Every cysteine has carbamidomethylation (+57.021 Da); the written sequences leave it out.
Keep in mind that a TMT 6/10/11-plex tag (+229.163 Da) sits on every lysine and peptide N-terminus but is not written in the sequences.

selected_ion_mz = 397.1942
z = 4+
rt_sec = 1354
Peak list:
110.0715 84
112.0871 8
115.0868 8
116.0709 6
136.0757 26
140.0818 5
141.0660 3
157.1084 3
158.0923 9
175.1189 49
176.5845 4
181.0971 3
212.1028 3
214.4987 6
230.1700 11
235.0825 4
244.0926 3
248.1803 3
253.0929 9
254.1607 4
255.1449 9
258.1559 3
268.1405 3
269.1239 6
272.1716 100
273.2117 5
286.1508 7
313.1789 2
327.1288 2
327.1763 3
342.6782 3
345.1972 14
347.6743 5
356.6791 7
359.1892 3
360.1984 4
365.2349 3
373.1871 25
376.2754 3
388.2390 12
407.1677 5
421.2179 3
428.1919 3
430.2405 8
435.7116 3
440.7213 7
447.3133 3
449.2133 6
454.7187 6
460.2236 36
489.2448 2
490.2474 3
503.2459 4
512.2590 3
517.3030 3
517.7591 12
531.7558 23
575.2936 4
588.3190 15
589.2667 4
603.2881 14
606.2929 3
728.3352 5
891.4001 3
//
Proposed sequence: DDERYPGHDPR
Chance of being right: 0.99
Competing matches: -
Modifications: only the fixed ones; Error: -0.4 ppm; Bonds covered: 9 of 10; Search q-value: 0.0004
Labelled peaks: 175.1189 -> y1, 272.1716 -> y2, 345.1972 -> b1, 460.2236 -> b2, 589.2667 -> b3, 373.1871 -> b4(2+), 454.7187 -> b5(2+), 503.2459 -> b6(2+), 531.7558 -> b7(2+), 157.1084 -> y1-H2O, 158.0923 -> y1-NH3, 254.1607 -> y2-H2O, 255.1449 -> y2-NH3, 490.2474 -> y8-H2O(2+), 728.3352 -> b4-NH3, 891.4001 -> b5-NH3, 253.0929 -> internal-HD, 258.1559 -> internal-ER-CO, 268.1405 -> internal-ER-H2O, 286.1508 -> internal-ER, 407.1677 -> internal-PGHD, 449.2133 -> internal-ERY, 110.0715 -> immonium H, 112.0871 -> immonium R-NH3, 136.0757 -> immonium Y, 230.1700 -> intact tag

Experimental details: The peptides result from digestion with trypsin.